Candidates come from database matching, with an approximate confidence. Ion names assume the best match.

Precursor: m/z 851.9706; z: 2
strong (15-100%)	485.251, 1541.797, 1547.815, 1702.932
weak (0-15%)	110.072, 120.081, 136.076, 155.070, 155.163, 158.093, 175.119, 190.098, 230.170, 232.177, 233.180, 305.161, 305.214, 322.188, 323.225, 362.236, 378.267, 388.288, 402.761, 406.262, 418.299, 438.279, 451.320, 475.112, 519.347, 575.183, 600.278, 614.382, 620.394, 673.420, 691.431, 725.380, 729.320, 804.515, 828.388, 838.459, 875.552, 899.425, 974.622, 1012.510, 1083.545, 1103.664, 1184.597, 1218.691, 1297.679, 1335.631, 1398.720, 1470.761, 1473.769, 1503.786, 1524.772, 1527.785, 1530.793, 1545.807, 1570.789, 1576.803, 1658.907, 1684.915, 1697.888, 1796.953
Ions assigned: 175.119 y1 +R, 322.188 y2 +F, 485.251 y3 +Y, 600.278 y4 +D, 729.320 y5 +E, 828.388 y6 +V, 899.425 y7 +A, 1012.510 y8 +L, 1083.545 y9 +A, 1184.597 y10 +T, 1297.679 y11 +L, 406.262 b1 +(+304.21)-T, 519.347 b2 +L, 620.394 b3 +T, 691.431 b4 +A, 804.515 b5 +L, 875.552 b6 +A, 974.622 b7 +V, 1103.664 b8 +E, 1218.691 b9 +D, 158.093 y1-NH3, 305.161 y2-NH3, 673.420 b4-H2O, 378.267 a1, 1702.932 precursor, 120.081 Imm-F, 136.076 Imm-Y, 305.214 tag ion
Best match: (+304.21)-TLTALAVEDYFR
Assignment confidence: 0.99
Next best: none found
Modified residues: a TMTpro tag on the N-terminus
Error: +0.2 ppm
Intensity explained: 52%
Bond coverage: 11 of 11
Protein's organism: Python bivittatus
Observed mass: 1701.927 Da

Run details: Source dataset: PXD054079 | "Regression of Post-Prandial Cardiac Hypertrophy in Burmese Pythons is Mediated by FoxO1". Sample from Python bivittatus. Recorded for this sample: material: heart ventricle tissue; mixed: pooled feeding timepoints (TMT multiplex). Digestion protease: trypsin. The mass spectrometer used for acquisition was Q Exactive HF-X. Peaks come from MaxQuant's processed lists, in which most multiply charged fragments are given as 1+.